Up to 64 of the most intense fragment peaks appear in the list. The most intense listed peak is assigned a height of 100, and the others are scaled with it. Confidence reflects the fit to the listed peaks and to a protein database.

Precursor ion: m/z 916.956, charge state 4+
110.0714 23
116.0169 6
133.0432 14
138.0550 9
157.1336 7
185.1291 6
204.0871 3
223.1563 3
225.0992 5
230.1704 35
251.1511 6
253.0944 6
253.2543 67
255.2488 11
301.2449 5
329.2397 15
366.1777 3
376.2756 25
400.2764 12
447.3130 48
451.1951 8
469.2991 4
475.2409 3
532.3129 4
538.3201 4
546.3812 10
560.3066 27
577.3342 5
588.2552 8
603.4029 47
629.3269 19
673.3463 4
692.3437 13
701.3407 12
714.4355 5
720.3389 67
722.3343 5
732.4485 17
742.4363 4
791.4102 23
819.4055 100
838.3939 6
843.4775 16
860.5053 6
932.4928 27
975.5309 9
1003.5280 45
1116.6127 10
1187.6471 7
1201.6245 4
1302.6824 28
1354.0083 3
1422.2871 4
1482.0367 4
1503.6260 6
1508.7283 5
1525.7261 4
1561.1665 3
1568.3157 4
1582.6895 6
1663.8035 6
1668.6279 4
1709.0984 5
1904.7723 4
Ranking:
#1 [TMT6plex]-VAC[Carbamidomethyl]C[Carbamidomethyl]VIALADPTHDHLHSFNSDDQEGVAK[TMT6plex] (prob. 99%)
Modifications: a TMT 6/10/11-plex tag on the N-terminus, carbamidomethylation on C3, carbamidomethylation on C4 and a TMT 6/10/11-plex tag on K29 | Formula: C151[13C]8H248N42[15N]2O51S2 | Explained intensity: 78% | Bonds covered: 18 of 28 | Measured neutral mass: 3663.795 Da | Stretches of unproven order: P11-H17, S18-D22
Fragment annotation:
- H immonium, 110.0714
- C(cam) immonium, 133.0432
- int IA-CO, 157.1336
- int IA, 185.1291
- int HL-CO, 223.1563
- int HS, 225.0992
- intact tag, 230.1704
- int HL, 251.1511
- int HD, 253.0944
- a1, 301.2449
- b1, 329.2397
- int DHL, 366.1777
- y1, 376.2756
- b2, 400.2764
- y2, 447.3130
- int DPTH, 451.1951
- int HLHS, 475.2409
- a3, 532.3129
- y3, 546.3812
- b3, 560.3066
- int PTHDH, 588.2552
- y4, 603.4029
- a4, 692.3437
- int PTHDHL, 701.3407
- y5-H2O, 714.4355
- b4, 720.3389
- y5, 732.4485
- a5, 791.4102
- b5, 819.4055
- y6-NH3, 843.4775
- y6, 860.5053
- b6, 932.4928
- y7, 975.5309
- b7, 1003.5280
- b8, 1116.6127
- b9, 1187.6471
- b10, 1302.6824
- y12, 1525.7261

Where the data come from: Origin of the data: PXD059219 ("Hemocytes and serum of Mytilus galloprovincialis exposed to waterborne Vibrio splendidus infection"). The sample analysed here came from Mytilus galloprovincialis. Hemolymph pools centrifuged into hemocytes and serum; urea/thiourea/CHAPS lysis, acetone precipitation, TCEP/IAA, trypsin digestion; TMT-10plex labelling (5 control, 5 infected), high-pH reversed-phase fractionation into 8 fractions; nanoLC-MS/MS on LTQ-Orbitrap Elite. Proteins were proteolysed with trypsin. Spectrometer: LTQ Orbitrap Elite.